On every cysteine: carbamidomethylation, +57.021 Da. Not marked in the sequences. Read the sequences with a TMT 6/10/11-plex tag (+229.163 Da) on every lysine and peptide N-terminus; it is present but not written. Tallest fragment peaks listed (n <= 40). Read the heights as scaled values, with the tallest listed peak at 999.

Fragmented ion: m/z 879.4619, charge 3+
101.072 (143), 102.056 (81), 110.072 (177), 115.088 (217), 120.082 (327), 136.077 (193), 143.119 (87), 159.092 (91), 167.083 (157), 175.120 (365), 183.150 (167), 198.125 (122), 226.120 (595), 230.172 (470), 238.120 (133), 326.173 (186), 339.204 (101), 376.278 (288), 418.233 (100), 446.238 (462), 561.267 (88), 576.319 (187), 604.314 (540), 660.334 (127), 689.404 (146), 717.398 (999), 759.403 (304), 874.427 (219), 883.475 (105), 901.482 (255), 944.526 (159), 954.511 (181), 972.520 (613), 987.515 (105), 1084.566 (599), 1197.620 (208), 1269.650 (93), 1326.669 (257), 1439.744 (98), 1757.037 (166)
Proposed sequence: MGWLPSAPQLGANPLDVVDAAER - very strong
Modified residues: only the fixed ones; Monoisotopic mass: 2635.3631 Da; Error: +0.3 ppm; Intensity explained: 79%; Backbone bonds with an ion: 16 of 22; Source protein: nitrate reductase (quinone) (narG, Q7WX72); Organism: Cupriavidus necator; Measured neutral mass: 2635.364 Da
What each peak is: y1 (175.120); y4 (446.238); y5 (561.267); y6 (660.334); y7 (759.403); y8 (874.427); y9 (987.515); y10 (1084.566); y12 (1269.650); y13 (1326.669); y14 (1439.744); b2 (418.233); b3 (604.314); b4 (717.398); b6 (901.482); b7 (972.520); b6-H2O (883.475); b7-H2O (954.511); a3 (576.319); a4 (689.404); a7 (944.526); internal-PQ-CO (198.125); internal-PQ (226.120); internal-PLD (326.173); internal-PQL (339.204); Imm-Q (101.072); Imm-E (102.056); Imm-W (159.092); cleaved tag (230.172)

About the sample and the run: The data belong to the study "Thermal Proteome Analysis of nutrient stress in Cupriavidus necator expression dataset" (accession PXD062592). Material from Cupriavidus necator H16 was analysed. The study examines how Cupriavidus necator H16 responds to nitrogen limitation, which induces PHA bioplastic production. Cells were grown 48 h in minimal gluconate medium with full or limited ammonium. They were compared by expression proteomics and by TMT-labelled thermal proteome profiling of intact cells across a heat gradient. The sample: strain: H16; material: cells. The protease here was trypsin. Measured on Q Exactive. Multiply charged fragments may be listed at their singly charged m/z, since the data were charge-deconvoluted.